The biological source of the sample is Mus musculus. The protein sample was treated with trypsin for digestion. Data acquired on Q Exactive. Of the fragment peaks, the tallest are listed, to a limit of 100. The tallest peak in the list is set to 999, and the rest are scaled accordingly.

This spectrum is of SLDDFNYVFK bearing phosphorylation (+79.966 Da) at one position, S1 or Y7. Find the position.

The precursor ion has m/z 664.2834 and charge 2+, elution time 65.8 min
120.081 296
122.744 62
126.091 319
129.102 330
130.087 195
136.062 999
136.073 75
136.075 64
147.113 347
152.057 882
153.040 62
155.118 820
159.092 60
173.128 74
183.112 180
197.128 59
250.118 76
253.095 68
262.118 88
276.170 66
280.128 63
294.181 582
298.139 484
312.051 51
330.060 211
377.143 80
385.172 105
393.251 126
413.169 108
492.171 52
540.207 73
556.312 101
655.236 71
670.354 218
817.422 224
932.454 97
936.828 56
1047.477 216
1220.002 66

The modification resides on S1; written in full, S(+79.97)LDDFNYVFK. When tested against y5 at 670.354, y6 at 817.422 and y8 at 1047.477, the placement at S1 holds and the placement at Y7 does not.

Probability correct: 0.99
Fragment assignments:
| m/z | ion |
|---|---|
| 147.113 | y1 |
| 294.181 | y2 |
| 393.251 | y3 |
| 556.312 | y4 |
| 670.354 | y5 |
| 817.422 | y6 |
| 932.454 | y7 |
| 1047.477 | y8 |
| 129.102 | y1-18 |
| 130.087 | y1-17 |
| 276.170 | y2-18 |
| 183.112 | b2-98 |
| 298.139 | b3-98 |
| 413.169 | b4-98 |
| 253.095 | a2 |
| 262.118 | internal FN |
| 377.143 | internal DFN |
| 492.171 | internal DDFN |
| 540.207 | internal DFNY |
| 120.081 | Imm-F |
| 136.075 | Imm-Y |